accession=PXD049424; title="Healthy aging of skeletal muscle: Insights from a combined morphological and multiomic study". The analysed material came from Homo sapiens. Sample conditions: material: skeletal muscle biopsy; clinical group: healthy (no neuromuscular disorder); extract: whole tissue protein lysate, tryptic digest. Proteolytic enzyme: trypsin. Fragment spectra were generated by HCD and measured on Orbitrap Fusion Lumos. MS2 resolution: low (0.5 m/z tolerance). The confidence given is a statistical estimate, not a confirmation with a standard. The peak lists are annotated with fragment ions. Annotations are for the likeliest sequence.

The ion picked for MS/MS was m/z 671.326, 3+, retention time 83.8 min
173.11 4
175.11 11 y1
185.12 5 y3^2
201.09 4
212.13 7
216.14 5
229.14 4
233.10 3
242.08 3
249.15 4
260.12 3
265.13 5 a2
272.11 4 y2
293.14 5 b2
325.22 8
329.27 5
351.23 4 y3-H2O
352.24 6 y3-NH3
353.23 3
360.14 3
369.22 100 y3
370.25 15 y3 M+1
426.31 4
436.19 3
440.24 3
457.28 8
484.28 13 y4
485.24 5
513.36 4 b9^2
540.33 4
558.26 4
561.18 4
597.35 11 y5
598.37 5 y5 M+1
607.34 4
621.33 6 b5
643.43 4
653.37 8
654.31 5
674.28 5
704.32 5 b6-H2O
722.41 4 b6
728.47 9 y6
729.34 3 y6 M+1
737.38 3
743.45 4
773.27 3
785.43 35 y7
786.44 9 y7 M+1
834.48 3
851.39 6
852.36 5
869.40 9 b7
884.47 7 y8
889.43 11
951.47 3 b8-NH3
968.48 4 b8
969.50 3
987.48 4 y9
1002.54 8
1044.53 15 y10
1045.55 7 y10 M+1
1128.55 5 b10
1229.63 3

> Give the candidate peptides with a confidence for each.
{"YETNLTFVGCVGMLDPPR": "very high"}